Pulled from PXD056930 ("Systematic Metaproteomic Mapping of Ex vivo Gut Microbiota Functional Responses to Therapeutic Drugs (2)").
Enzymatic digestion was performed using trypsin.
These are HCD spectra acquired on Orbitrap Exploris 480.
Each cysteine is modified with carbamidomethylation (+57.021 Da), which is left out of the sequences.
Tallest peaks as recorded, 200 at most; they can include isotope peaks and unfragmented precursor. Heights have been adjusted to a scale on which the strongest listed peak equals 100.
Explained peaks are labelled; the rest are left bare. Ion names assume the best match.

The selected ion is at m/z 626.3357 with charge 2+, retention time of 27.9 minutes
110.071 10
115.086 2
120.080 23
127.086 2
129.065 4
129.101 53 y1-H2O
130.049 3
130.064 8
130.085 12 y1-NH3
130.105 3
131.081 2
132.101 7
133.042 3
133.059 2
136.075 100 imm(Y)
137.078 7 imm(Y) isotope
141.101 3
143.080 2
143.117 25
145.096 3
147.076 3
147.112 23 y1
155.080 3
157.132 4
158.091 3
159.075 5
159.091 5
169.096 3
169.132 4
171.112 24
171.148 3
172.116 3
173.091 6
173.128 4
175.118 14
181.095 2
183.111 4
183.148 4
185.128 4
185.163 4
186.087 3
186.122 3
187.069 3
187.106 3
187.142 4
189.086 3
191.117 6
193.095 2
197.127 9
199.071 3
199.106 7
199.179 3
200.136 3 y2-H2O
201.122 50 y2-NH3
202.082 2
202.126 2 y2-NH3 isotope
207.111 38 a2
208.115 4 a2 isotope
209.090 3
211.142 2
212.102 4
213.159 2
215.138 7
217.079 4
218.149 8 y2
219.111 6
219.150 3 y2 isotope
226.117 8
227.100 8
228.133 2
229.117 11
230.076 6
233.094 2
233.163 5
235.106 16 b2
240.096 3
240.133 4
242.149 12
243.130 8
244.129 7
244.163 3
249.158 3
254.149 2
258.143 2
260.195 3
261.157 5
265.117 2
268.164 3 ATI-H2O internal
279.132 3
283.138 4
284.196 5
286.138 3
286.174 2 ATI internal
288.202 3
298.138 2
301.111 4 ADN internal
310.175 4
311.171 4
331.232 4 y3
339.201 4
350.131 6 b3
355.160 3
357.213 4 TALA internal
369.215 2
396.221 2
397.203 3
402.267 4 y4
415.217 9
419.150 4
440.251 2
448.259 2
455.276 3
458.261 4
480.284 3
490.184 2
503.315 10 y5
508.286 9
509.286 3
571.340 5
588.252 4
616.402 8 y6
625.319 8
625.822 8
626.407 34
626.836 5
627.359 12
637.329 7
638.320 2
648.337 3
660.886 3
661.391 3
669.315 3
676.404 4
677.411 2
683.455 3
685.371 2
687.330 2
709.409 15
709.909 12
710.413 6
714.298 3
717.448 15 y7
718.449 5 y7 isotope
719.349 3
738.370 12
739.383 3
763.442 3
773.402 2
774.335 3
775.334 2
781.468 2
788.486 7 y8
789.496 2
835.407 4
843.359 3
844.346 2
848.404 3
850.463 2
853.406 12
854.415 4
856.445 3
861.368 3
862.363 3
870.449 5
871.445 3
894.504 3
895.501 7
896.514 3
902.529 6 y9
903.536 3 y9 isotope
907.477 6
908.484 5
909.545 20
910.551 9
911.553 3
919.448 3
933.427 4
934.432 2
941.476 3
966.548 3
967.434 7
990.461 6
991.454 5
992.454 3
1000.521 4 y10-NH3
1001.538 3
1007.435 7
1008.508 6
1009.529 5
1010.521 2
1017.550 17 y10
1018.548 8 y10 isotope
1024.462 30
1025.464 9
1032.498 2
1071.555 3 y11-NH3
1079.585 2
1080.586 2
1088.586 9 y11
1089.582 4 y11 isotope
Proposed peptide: YADNATITALAK
Assignment confidence: secure, 99%
Molecular formula: C55H90N14O19
Monoisotopic mass: 1250.6507 Da
Explained intensity: 34%
Backbone bonds with an ion: 11 of 11
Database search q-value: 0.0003
Order not shown by the fragments: none